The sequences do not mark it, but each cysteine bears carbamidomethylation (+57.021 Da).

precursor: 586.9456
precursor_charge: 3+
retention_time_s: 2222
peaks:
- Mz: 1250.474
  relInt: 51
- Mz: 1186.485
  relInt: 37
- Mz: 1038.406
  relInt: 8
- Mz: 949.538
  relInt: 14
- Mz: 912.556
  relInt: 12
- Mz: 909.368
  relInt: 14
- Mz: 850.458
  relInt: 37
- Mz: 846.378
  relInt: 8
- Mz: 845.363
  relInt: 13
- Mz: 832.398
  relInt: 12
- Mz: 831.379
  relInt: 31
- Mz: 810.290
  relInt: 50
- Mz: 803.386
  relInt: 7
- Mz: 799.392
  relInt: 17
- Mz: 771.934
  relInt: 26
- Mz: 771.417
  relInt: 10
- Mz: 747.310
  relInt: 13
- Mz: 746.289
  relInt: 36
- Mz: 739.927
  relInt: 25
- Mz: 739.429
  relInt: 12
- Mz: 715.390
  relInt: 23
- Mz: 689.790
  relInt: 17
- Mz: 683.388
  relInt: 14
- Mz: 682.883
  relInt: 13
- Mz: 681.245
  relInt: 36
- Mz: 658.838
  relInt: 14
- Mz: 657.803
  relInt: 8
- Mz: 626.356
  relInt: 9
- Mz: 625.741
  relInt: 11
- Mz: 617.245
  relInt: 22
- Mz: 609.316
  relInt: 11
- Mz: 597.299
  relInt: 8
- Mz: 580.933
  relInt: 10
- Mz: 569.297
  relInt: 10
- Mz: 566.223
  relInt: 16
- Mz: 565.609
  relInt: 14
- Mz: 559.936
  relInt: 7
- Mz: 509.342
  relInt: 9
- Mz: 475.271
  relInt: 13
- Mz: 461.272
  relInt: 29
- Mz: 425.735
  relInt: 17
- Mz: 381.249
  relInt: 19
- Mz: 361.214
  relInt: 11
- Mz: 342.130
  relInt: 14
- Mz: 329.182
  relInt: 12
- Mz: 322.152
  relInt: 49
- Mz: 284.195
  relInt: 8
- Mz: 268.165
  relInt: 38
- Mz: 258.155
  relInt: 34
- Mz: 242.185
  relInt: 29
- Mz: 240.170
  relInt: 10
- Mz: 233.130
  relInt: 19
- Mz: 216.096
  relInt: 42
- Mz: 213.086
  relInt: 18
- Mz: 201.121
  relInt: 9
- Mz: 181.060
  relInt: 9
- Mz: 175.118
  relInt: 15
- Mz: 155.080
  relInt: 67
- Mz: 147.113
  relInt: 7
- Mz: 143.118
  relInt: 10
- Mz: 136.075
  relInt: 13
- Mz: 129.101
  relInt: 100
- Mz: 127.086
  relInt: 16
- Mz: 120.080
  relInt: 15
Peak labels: a(2) (127.086), b(2) (155.080), y(1) (175.118), PD internal (213.086), a(3) (240.170), LK internal (242.185), y(2)-CH4SO (258.155), b(3) (268.165), GIL internal (284.195), y(2) (322.152), PDE internal (342.130), b(7)++ (361.214), b(4) (381.249), b(8)++ (425.735), b(9)++ (475.271), b(5) (509.342), precursor-CH4SO+++ (565.609), y(4) (566.223), precursor-H2O+++ (580.933), b(11)++ (597.299), y(10)++ (625.741), y(5) (681.245), y(11)++ (689.790), y(6)-CH4SO (746.289), y(6) (810.290), y(14)++ (831.379), y(7)-CH4SO (845.363), b(8) (850.458), y(7) (909.368), b(9) (949.538), y(8) (1038.406), y(10)-CH4SO (1186.485), y(10) (1250.474)
What it could be:
- PGILKPDEVEDEDM[Oxidation]R (prob. 99%)
Elemental formula: C73H119N19O29S
Mass error: +0.4 ppm
Matched intensity: 59%
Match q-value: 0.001
Observed mass: 1757.815 Da
Termini: one end was not made by the enzyme

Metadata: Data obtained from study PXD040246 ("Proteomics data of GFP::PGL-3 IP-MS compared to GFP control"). The material is from Caenorhabditis elegans. Recorded for this sample: material: embryos; treatment: heat stress (26 °C); extract: GFP-Trap immunoprecipitation. Proteins were subjected to digestion with trypsin. Which instrument and fragmentation? Orbitrap Exploris 480 and HCD.